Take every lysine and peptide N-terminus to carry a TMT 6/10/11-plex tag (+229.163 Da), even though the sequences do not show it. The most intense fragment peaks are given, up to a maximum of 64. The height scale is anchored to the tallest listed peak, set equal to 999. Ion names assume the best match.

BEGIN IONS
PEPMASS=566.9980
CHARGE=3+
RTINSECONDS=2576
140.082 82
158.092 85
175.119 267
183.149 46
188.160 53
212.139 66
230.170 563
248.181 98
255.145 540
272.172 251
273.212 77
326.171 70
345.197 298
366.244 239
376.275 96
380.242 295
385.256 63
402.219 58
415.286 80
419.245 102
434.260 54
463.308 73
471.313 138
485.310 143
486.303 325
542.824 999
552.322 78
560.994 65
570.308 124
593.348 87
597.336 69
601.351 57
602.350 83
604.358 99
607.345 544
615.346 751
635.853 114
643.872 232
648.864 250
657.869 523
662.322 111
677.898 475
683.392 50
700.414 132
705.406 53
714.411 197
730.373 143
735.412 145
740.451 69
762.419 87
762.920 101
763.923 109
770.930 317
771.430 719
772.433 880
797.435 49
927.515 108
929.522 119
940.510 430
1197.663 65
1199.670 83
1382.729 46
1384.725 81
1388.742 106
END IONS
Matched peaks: y1 +R 175.12; y2 +P 272.17; y3 +L 385.26; y4 +T 486.30; y5 +E 615.35; y6 +D 730.37; y8 +PI 940.51; y10 2+ +GK 677.90; b1 +D 345.20; b2 +G 402.22; b3 2+ +K 380.24; b5 2+ +PI 485.31; b6 2+ +D 542.82; b7 2+ +E 607.35; b8 2+ +T 657.87; b9 2+ +L 714.41; y1-NH3 158.09; y2-NH3 255.15; y5-H2O 597.34; b8-H2O 2+ 648.86; b9-H2O 2+ 705.41; precursor-H2O 3+ 560.99; int(PID) 326.17; int(GK) 415.29; tag ion 230.17
Match: DGKPIDETLPR 0.99
Mods: only the fixed ones | Elemental formula: C69[13C]8H129N17[15N]2O23 | Mass error: +0.2 ppm | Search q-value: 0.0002 | Protein's organism: Drosophila melanogaster | Observed mass: 1697.972 Da

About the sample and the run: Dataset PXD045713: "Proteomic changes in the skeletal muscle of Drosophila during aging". Taxon: Drosophila melanogaster. Conditions of this sample: run type: fraction series; strain: w1118; material: thorax (skeletal muscle), male; mixed conditions: age 1 week and 8 weeks; fraction: 8. Proteolysis: trypsin. Precursors were fragmented using HCD; instrument: Orbitrap Fusion.